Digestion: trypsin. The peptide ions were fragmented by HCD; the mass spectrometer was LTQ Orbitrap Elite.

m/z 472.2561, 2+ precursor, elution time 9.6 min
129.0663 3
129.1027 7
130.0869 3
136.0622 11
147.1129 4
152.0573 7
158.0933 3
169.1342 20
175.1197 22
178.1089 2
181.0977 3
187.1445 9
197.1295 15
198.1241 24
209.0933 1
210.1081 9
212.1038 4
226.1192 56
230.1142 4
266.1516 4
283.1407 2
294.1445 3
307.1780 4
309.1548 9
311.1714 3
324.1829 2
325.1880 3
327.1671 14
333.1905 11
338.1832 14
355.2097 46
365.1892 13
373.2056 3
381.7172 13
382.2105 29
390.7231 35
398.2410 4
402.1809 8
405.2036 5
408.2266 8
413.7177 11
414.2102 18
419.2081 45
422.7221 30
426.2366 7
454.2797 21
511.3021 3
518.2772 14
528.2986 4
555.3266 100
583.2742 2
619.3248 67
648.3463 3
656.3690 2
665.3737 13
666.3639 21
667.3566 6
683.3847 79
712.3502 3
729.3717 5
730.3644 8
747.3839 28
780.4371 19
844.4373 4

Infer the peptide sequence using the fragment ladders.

The uncharged mass of the precursor at m/z 472.2561 (2+) is 942.498 Da.

Reading from the C-terminal end, the y series starts at water plus a proton (19.018):
y1 175.1197: +156.1019 = R
y3 419.2081: +244.0884 = possibly D + E, or M(+15.99) + P (order not shown)
y4 518.2772: +99.0691 = V
y5 619.3248: +101.0476 = T
y6 747.3839: +128.0591 = Q
y7 844.4373: +97.0534 = P
Taking the last y ion from MH+ leaves 99.07 = V

b ladder (N-terminus first), start = proton (1.007):
b2 197.1295: +196.1222 = possibly P + V (order not shown)
b3 325.1880: +128.0585 = Q
b4 426.2366: +101.0486 = T

Reading, N- to C-terminus: VPQTV[244.0884]R (unresolved stretches are given as masses).

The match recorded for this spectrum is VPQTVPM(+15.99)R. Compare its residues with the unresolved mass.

244.0884: PM(+15.99), 244.088 by calculation
Total: 942.496 Da calculated, 942.498 Da from the precursor.

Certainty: highly likely
Fragment matches: {"175.1197": "y1", "419.2081": "y3", "518.2772": "y4", "619.3248": "y5", "747.3839": "y6", "844.4373": "y7", "422.7221": "y7^2", "197.1295": "b2", "325.1880": "b3", "426.2366": "b4", "158.0933": "y1-NH3", "355.2097": "y3-CH4SO", "402.1809": "y3-NH3", "454.2797": "y4-CH4SO", "555.3266": "y5-CH4SO", "683.3847": "y6-CH4SO", "729.3717": "y6-H2O", "730.3644": "y6-NH3", "365.1892": "y6-H2O^2", "780.4371": "y7-CH4SO", "390.7231": "y7-CH4SO^2", "413.7177": "y7-H2O^2", "414.2102": "y7-NH3^2", "307.1780": "b3-H2O", "408.2266": "b4-H2O", "169.1342": "a2", "398.2410": "a4", "309.1548": "int PQT-H2O", "327.1671": "int PQT"}